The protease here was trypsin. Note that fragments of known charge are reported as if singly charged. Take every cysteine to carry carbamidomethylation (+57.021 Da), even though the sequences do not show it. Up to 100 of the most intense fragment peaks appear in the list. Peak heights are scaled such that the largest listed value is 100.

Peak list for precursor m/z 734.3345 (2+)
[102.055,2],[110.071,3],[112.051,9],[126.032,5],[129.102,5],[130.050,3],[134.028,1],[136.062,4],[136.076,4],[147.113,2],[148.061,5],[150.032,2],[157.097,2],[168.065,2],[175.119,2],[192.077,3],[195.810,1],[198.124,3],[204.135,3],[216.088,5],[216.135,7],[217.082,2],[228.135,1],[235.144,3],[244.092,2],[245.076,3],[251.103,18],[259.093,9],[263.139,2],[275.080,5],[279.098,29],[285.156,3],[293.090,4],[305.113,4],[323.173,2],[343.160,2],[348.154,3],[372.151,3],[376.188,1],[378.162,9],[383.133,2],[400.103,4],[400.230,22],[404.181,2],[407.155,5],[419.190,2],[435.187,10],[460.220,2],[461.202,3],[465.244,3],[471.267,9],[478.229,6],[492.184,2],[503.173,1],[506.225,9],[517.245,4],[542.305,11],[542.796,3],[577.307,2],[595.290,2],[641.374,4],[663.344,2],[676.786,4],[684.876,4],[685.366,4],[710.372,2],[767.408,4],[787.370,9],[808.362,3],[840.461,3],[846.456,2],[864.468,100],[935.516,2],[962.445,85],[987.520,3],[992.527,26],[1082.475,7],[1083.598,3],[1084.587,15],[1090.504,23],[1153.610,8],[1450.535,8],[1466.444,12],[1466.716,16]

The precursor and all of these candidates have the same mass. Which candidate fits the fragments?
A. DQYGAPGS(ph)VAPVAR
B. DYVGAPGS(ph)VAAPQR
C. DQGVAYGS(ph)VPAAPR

B, peptide DYVGAPGS(ph)VAAPQR. The b and y ions that match come to 3 for A, 13 for B and 2 for C.

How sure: 99%
Assigned peaks: 129.102 [internal-VG-CO], 136.076 [imm(Y)], 157.097 [internal-VG], 175.119 [y1], 228.135 [internal-VGA], 235.144 [internal-YV-CO], 251.103 [a2], 263.139 [internal-YV], 279.098 [b2], 378.162 [b3], 400.230 [y3], 435.187 [b4], 471.267 [y4], 478.229 [a5], 492.184 [internal-PGS(ph)VA], 506.225 [b5], 517.245 [y10^2], 542.305 [y5], 595.290 [y12^2], 641.374 [y6], 767.408 [y8-H3PO4], 864.468 [y9-H3PO4], 962.445 [y9], 992.527 [y11-H3PO4], 1090.504 [y11]